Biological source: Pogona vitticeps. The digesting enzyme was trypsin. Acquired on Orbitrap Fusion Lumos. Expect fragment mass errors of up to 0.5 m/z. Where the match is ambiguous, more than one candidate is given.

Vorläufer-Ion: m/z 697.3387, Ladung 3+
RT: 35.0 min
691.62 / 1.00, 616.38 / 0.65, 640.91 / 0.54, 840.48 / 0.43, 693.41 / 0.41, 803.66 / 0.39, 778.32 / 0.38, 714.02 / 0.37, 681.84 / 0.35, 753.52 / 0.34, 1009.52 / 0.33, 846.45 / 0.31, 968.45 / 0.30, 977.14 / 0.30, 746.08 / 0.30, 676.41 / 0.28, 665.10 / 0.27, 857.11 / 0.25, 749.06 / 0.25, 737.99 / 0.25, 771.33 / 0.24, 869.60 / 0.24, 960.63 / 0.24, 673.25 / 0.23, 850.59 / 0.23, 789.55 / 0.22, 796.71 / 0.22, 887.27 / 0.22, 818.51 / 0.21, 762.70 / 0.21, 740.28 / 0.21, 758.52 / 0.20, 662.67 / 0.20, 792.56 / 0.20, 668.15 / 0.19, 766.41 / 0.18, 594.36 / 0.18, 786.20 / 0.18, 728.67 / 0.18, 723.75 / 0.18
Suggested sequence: HSQLQATQDIQSHPDTQR (prob. 99%)
Mods: none; Formula: C85H136N30O32; Theoretical neutral mass: 2088.9937 Da; Intensity explained: 38%; Backbone bonds with an ion: 9 of 17; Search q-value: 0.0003; Protein match: Regulating synaptic membrane exocytosis protein 1 isoform X1 (RIMS1, A0ABM5GDQ8); Precursor neutral mass: 2088.994 Da; Stretches of unproven order: S2-Q3, L4-Q5, A6-T7, Q8-D9, P14-R18
Labelled peaks: 594.36 -> b5; 616.38 -> y5; 691.62 -> parent-H2O 3+; 737.99 -> b13 2+; 749.06 -> y13 2+; 753.52 -> y6; 766.41 -> b7; 840.48 -> y7; 869.60 -> y15 2+; 968.45 -> y8; 977.14 -> y17 2+; 1009.52 -> b9